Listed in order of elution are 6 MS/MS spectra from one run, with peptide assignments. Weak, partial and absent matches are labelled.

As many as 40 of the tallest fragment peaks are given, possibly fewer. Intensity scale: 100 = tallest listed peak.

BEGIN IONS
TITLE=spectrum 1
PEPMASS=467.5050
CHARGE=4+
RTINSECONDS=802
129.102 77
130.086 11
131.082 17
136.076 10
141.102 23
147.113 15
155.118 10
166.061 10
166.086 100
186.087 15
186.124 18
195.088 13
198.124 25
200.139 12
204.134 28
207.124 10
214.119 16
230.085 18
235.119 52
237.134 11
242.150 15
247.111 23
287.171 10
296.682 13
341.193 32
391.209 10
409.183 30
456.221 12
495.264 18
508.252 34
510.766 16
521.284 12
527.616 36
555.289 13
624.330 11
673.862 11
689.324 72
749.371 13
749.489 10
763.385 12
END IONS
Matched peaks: 129.102 y1-H2O | 130.086 y1-NH3 | 147.113 y1 | 186.124 y2-H2O | 204.134 y2 | 287.171 b2 | 341.193 y3 | 456.221 y4 | 495.264 y14+++ | 521.284 b4 | 527.616 y15+++ | 555.289 b15+++ | 624.330 y12++ | 673.862 y13++ | 763.385 y7
Possible identities: {"TK(+57.02)PHVNVGTIGHIDHGK": 0.35, "(+57.02)-TKPHVNVGTIGHIDHGK": 0.30, "TKPH(+57.02)VNVGTIGHIDHGK": 0.05}
Observed mass: 1865.991 Da

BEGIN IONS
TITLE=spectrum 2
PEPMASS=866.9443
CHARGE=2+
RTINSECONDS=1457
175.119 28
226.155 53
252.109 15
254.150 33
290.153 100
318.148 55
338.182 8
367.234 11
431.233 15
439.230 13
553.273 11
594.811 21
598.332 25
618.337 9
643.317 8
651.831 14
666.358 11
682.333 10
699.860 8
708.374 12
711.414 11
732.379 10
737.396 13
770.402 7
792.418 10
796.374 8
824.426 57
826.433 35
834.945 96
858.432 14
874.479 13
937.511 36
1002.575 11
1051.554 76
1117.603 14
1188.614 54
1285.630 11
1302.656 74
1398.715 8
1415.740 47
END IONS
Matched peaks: 175.119 y1 | 252.109 int NH | 254.150 b2-CH4SO | 290.153 a2 | 318.148 b2 | 338.182 y2 | 367.234 b3-CH4SO | 431.233 b3 | 439.230 y3 | 553.273 y4 | 594.811 y10++ | 618.337 b5-CH4SO | 643.317 y11-NH3++ | 651.831 y11++ | 666.358 y5 | 682.333 b5 | 699.860 y12-NH3++ | 708.374 y12++ | 732.379 b6-CH4SO | 737.396 y6 | 796.374 b6 | 824.426 y7 | 834.945 precursor-CH4SO++ | 858.432 precursor-NH3++ | 937.511 y8 | 1051.554 y9 | 1188.614 y10 | 1285.630 y11-NH3 | 1302.656 y11 | 1398.715 y12-NH3 | 1415.740 y12
Possible identities: {"(+57.02)-M(+15.99)IINHNISALNTYR": 0.70}
Observed mass: 1731.874 Da

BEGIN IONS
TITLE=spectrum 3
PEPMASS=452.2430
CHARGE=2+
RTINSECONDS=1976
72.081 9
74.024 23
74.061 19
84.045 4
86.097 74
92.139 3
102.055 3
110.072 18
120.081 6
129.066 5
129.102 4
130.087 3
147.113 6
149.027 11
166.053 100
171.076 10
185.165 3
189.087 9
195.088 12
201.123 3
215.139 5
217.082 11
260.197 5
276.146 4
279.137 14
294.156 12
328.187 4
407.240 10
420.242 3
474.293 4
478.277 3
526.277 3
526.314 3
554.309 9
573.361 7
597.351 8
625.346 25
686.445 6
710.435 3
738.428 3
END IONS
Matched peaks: 72.081 immonium V | 86.097 immonium L/I | 102.055 y1-CH4SO | 110.072 immonium H | 120.081 immonium F | 166.053 y1 | 195.088 b2 | 215.139 y2-CH4SO | 276.146 b3-H2O | 279.137 y2 | 294.156 b3 | 407.240 b4 | 420.242 precursor-CH4SO++ | 526.314 a5 | 554.309 b5 | 597.351 a6 | 625.346 b6 | 710.435 a7 | 738.428 b7
Possible identities: {"HGVLFAIM(+15.99)": 0.99}
Taxon: Coprothermobacter proteolyticus; Observed mass: 902.471 Da; Order not shown by the fragments: H1-G2

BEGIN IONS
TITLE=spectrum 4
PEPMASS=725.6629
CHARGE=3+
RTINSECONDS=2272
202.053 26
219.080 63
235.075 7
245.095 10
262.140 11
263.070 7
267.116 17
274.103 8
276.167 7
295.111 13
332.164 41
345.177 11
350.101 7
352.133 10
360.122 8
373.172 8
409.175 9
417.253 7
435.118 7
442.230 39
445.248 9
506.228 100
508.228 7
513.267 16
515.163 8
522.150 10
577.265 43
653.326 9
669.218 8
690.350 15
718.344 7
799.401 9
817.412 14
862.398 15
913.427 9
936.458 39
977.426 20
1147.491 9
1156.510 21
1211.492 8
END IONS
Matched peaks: 262.140 y2 | 274.103 int TDG | 345.177 y3-CH4SO | 360.122 int PM(+15.99)D | 373.172 int TDGV | 409.175 y3 | 442.230 y4-CH4SO | 506.228 y4 | 513.267 y5-CH4SO | 577.265 y5 | 690.350 y6 | 862.398 y8 | 913.427 y9-CH4SO | 977.426 y9
Possible identities: {"AMIITDGVFSM(+31.99)DGDIAPM(+15.99)DK": 0.40}
Observed mass: 2173.967 Da

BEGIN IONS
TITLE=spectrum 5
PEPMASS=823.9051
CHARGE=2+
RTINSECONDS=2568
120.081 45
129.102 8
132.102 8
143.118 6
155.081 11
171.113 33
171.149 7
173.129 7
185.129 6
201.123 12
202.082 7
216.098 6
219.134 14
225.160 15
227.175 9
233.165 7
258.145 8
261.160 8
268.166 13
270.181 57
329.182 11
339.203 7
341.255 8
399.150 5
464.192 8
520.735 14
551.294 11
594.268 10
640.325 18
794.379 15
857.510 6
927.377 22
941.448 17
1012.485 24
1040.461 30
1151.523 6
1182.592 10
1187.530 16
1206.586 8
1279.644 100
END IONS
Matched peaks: 120.081 immonium F | 132.102 y1 | 201.123 y2-H2O | 216.098 int AGS | 219.134 y2 | 258.145 y3-H2O | 329.182 y4-H2O | 464.192 b7++ | 520.735 b8++ | 594.268 b9++ | 927.377 b7 | 1040.461 b8 | 1187.530 b9
Possible identities: {"M(+15.99)YKTEEEIFLAGSL": 0.90}
Taxon: Thermoclostridium stercorarium; Observed mass: 1645.796 Da; Order not shown by the fragments: M1-E7, L10-G12

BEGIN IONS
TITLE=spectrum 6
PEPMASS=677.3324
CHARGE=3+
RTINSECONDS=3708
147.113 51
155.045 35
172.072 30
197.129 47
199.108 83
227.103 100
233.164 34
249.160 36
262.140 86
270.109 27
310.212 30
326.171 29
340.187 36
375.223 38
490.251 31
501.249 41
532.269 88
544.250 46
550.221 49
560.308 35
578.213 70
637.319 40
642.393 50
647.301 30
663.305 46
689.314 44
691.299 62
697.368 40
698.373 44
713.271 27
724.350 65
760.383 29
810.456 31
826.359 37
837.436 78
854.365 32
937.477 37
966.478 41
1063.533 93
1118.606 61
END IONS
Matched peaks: 147.113 y1 | 155.045 b2-NH3 | 172.072 b2 | 199.108 int PE-CO | 227.103 int PE | 262.140 y2 | 340.187 int LPE | 375.223 y3 | 490.251 y4 | 532.269 y9++ | 550.221 a6 | 578.213 b6 | 637.319 y5 | 663.305 a7 | 689.314 int PELSFD | 691.299 b7 | 724.350 y6 | 837.436 y7 | 854.365 b8 | 966.478 y8 | 1063.533 y9
Possible identities: {"GNGPDLIYLPELSFDIDK with an aluminium ion in place of three protons (+23.958 Da) (unlocalised)": 0.90}
Taxon: Acetivibrio thermocellus; Observed mass: 2028.975 Da

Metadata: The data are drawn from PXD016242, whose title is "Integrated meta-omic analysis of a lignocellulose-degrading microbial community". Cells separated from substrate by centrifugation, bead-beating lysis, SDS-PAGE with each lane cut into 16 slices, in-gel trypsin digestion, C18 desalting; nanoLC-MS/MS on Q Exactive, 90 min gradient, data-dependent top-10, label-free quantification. Sample details: organism: SEM1b microbial consortium (Ruminiclostridium thermocellum, Coprothermobacter proteolyticus, Methanothermobacter thermautotrophicus and others); material: cells from culture; medium: spruce cellulose medium; time: 38 h. Digested with trypsin. The instrument in this experiment was Q Exactive; ions were fragmented by HCD.